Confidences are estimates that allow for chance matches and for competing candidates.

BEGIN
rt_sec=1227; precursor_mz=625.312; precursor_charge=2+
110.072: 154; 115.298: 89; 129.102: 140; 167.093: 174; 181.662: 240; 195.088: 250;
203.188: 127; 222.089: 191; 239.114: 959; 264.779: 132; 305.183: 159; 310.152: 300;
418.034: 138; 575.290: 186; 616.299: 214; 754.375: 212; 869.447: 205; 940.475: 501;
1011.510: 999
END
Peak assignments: y3 +SAK = 305.183; y9 = 940.475; y10 +A = 1011.510; b2 +TH = 239.114; b3 +A = 310.152; y1-H2O = 129.102; imm. H = 110.072
Peptide matches:
1. THAATYQTASAK (confidence 0.90)
PTMs: none; Formula: C53H84N16O19; Monoisotopic mass: 1248.6099 Da; Explained intensity: 60%; Protein match: PE family protein PE31 (PE31, I6YG87); Location: 56-67; Precursor neutral mass: 1248.609 Da

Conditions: The sample derives from Mycobacterium tuberculosis H37Rv. The enzyme used for digestion was trypsin. Measured on Orbitrap Eclipse.